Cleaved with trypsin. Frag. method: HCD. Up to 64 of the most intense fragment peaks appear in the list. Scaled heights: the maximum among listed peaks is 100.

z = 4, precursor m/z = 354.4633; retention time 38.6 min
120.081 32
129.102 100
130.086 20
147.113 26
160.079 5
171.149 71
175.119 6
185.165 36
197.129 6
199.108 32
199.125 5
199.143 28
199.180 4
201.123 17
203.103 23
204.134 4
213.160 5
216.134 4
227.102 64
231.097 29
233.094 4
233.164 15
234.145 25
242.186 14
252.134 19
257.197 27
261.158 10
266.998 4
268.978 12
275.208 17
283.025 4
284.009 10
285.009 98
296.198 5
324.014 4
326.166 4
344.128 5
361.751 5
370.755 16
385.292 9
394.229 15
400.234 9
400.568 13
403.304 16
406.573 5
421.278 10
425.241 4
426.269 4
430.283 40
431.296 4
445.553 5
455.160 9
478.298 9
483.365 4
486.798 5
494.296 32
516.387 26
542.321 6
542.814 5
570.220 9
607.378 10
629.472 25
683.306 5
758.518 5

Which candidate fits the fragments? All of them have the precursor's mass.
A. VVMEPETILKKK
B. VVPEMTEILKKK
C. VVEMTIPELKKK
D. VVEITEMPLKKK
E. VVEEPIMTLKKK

B fits best.

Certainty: 99%
Marked peaks: 129.102 is y1-H2O | 130.086 is y1-NH3 | 147.113 is y1 | 171.149 is a2 | 199.143 is b2 | 257.197 is y2-H2O | 275.208 is y2 | 296.198 is b3 | 370.755 is y6-H2O^2 | 385.292 is y3-H2O | 403.304 is y3 | 421.278 is y7-H2O^2 | 425.241 is b4 | 430.283 is y7^2 | 483.365 is internal-ILKK | 486.798 is y8-H2O^2 | 516.387 is y4 | 629.472 is y5 | 758.518 is y6